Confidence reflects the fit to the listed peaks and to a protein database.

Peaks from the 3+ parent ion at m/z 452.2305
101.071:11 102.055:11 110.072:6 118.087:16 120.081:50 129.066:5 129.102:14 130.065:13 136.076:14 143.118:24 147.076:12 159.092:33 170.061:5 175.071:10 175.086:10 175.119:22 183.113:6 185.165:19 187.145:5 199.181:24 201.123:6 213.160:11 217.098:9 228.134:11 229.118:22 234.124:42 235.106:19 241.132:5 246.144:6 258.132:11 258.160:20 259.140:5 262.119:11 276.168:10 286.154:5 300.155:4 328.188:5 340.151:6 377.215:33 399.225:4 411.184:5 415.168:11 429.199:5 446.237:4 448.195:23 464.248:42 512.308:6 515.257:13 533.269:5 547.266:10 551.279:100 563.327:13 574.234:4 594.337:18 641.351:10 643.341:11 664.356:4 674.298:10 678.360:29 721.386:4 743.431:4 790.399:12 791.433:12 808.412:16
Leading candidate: NFWVSGLSSTTR (high)
PTMs: none
Calculated mass: 1353.6677 Da
Error: +1.4 ppm
Matched intensity: 53%
Backbone bonds with an ion: 10 of 11
Source protein: Scaffold attachment factor B1 (SAFB, Q15424)
Species: Homo sapiens
Interpreted peaks:
| m/z | ion |
|---|---|
| 120.081 | Imm-F |
| 147.076 | int. SS-CO |
| 159.092 | Imm-W |
| 175.071 | int. SS |
| 175.119 | y1 |
| 183.113 | int. LS-H2O |
| 201.123 | int. LS |
| 234.124 | a2 |
| 258.160 | y2-H2O |
| 259.140 | y2-NH3 |
| 262.119 | b2 |
| 276.168 | y2 |
| 286.154 | int. WV |
| 377.215 | y3 |
| 446.237 | y4-H2O |
| 448.195 | b3 |
| 464.248 | y4 |
| 533.269 | y5-H2O |
| 547.266 | b4 |
| 551.279 | y5 |
| 664.356 | y6 |
| 674.298 | b6-NH3 |
| 721.386 | y7 |
| 790.399 | y8-H2O |
| 808.412 | y8 |

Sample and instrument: The sample was sourced from Homo sapiens. Conditions of this sample: strain: HEK293T; medium: DMEM with 10% fetal calf serum and 2 mM glutamine; method: Q Exactive, HCD, label-free. The peptides come from proteins digested with trypsin. For these spectra the fragmentation method was HCD.